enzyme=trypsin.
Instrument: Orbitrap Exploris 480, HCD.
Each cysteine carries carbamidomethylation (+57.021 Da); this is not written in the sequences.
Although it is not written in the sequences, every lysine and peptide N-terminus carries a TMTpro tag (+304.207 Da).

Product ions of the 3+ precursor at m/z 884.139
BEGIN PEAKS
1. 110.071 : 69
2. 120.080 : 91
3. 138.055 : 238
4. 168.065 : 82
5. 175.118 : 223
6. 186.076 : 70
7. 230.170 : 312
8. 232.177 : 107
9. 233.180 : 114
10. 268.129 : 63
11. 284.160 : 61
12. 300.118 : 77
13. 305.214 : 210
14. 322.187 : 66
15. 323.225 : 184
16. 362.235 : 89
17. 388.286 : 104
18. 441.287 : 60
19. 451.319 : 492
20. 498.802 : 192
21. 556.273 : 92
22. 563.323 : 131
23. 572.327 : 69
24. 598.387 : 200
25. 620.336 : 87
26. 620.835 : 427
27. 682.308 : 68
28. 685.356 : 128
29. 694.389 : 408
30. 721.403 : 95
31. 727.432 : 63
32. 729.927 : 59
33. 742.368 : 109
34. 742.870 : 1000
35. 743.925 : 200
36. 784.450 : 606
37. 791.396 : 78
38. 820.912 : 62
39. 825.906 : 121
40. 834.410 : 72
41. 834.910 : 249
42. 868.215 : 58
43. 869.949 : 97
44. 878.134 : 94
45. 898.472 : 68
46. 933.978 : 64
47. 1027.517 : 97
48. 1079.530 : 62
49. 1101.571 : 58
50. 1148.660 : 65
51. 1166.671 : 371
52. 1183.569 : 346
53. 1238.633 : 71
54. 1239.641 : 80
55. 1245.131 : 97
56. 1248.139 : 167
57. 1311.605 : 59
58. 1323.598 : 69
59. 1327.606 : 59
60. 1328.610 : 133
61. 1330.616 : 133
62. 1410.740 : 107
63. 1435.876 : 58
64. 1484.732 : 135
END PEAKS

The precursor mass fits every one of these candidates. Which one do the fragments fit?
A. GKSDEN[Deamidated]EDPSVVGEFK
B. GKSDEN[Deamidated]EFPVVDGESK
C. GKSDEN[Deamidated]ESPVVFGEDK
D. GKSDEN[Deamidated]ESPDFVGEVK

Answer A: GKSDEN[Deamidated]EDPSVVGEFK. Per candidate, the matched b and y ions number 17 for A, 8 for B, 8 for C and 9 for D.

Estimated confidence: confident, 99%
Ion assignments:
Imm-F: 120.080
internal PSV: 284.160
internal DPS: 300.118
whole tag: 305.214
b1: 362.235
b3^2+: 441.287
y1: 451.319
b4^2+: 498.802
b5^2+: 563.323
y2: 598.387
b6^2+: 620.835
b7^2+: 685.356
y3: 727.432
b8^2+: 742.870
y4: 784.450
b9^2+: 791.396
b10-18^2+: 825.906
b10^2+: 834.910
p-18^3+: 878.134
b12^2+: 933.978
y8-18: 1148.660
y8: 1166.671
y10: 1410.740
b8: 1484.732